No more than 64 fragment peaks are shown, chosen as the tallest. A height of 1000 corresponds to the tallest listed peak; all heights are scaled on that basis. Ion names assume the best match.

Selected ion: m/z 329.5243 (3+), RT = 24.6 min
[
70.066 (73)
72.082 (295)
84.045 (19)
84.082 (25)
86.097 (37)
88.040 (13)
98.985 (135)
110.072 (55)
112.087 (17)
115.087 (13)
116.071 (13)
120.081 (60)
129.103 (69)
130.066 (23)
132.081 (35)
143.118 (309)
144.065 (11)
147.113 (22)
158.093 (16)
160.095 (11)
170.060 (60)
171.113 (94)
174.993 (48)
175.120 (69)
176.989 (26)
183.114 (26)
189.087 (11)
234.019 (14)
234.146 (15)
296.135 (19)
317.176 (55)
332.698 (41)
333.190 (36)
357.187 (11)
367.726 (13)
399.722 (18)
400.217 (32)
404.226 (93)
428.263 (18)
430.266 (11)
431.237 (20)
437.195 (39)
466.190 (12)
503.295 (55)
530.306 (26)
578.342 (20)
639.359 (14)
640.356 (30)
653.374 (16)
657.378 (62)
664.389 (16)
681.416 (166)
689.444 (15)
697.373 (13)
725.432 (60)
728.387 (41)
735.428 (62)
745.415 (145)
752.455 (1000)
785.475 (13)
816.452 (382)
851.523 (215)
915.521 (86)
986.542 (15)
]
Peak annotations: y1 +R at 175.120, y6 at 745.415, y7 +A at 816.452, y8 +V at 915.521, b2 +AV at 171.113, y1-NH3 at 158.093, y4-CH4SO at 428.263, y6-CH4SO at 681.416, y6-NH3 at 728.387, y7-CH4SO at 752.455, y7-NH3^2 at 400.217, y8-CH4SO at 851.523, b6-CH4SO at 578.342, a2 at 143.118, Imm-P at 70.066, Imm-V at 72.082, Imm-L/I at 86.097, Imm-R-NH3 at 112.087
Possible sequences:
#1 AVAPRM[Oxidation]GLR (95%)
Modifications: oxidation on M6 | Elemental formula: C41H75N15O11S | Calculated monoisotopic mass: 985.5491 Da | Error: +2.0 ppm | Explained intensity: 67% | Backbone bonds with an ion: 4 of 8 | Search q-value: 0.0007 | Taxon: Homo sapiens | Precursor neutral mass: 985.551 Da | Stretches of unproven order: P4-L8
Further peaks fit a co-eluting peptide: WTGHVAGTR, charge 3, m/z 328.84; its peaks: y3 at 333.190, y4 at 404.226, y5 at 503.295, y6 at 640.356, y7 at 697.373

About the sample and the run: This sample is of Homo sapiens origin. Recorded for this sample: extract: MHC class I immunoprecipitated peptides. Digestion enzyme: none used. Instrument: orbitrap.